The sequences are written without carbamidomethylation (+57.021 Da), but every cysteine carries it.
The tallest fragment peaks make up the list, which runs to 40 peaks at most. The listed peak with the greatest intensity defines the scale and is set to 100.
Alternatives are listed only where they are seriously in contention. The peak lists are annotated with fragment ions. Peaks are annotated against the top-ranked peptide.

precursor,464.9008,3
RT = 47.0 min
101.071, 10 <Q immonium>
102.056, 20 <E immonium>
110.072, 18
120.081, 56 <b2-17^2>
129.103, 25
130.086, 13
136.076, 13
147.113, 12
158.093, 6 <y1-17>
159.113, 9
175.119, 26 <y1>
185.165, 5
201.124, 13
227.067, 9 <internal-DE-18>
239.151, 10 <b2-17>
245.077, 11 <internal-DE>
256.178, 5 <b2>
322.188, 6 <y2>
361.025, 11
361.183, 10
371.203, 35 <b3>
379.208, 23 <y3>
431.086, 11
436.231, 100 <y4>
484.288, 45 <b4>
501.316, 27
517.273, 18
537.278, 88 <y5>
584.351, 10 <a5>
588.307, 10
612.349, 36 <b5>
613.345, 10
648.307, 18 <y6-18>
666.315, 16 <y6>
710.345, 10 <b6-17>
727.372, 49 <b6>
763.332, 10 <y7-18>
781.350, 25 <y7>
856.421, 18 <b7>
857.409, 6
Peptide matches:
#1 VRDLQDETGGFR (99%)
Mods: none
Theoretical neutral mass: 1391.6793 Da
Precursor mass error: +0.9 ppm
Bonds covered: 10 of 11
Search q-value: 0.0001
Neutral mass: 1391.681 Da

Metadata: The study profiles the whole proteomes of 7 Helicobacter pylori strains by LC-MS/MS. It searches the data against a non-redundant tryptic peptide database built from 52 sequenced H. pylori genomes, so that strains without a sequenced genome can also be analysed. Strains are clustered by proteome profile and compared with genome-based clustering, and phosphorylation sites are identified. The sample: organism: Helicobacter pylori. Enzyme used for proteolysis: trypsin.